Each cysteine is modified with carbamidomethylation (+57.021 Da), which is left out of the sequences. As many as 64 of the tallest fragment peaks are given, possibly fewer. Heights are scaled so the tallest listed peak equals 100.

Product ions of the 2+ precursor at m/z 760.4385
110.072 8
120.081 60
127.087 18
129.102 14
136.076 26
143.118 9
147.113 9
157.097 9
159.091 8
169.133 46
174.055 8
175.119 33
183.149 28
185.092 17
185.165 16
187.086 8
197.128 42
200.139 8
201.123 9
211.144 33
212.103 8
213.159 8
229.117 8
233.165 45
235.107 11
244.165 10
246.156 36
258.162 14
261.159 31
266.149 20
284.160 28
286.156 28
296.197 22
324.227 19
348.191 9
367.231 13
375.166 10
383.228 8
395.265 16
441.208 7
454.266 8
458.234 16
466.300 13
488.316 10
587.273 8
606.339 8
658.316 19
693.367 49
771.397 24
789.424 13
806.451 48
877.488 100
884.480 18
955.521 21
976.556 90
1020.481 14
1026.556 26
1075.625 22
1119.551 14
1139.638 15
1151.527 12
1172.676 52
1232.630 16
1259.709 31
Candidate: LFSPVVAISNGLFR - 99%
Modifications: none
Formula: C72H114N18O18
Mass error: +4.3 ppm
Cleavages seen: 9 of 13
Observed mass: 1518.862 Da
Order not fixed by the main ion series: L1-F2, N10-F13
Explained peaks:
120.08	imm. F
157.10	internal SP-CO
169.13	internal PV-CO
175.12	y1
185.09	internal SP
197.13	internal PV
201.12	internal IS
233.17	a2
235.11	internal FS
261.16	b2
266.15	internal SPV-H2O
284.16	internal SPV
296.20	internal PVV
348.19	b3
367.23	internal PVVA
383.23	internal SPVV
606.34	y5
693.37	y6
789.42	y7-NH3
806.45	y7
877.49	y8
976.56	y9
1075.63	y10
1172.68	y11
1259.71	y12

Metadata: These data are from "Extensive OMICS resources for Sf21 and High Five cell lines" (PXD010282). Species listed for the study: Spodoptera frugiperda and Trichoplusia ni. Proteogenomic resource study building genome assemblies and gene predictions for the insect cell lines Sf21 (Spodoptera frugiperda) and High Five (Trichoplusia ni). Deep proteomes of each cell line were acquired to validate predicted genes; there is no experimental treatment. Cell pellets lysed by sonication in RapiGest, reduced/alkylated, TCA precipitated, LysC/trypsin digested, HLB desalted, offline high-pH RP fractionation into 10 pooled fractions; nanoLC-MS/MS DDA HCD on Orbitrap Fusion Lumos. Conditions of this sample: strain: Sf21; material: cells; extract: tryptic peptides, high pH reversed-phase prefractionated; method: MaxQuant Andromeda peak list, HCD FTMS. Enzymatic digestion was performed using trypsin. These are deconvoluted peaks, so an ion of higher charge, the precursor included, can appear at its 1+ m/z.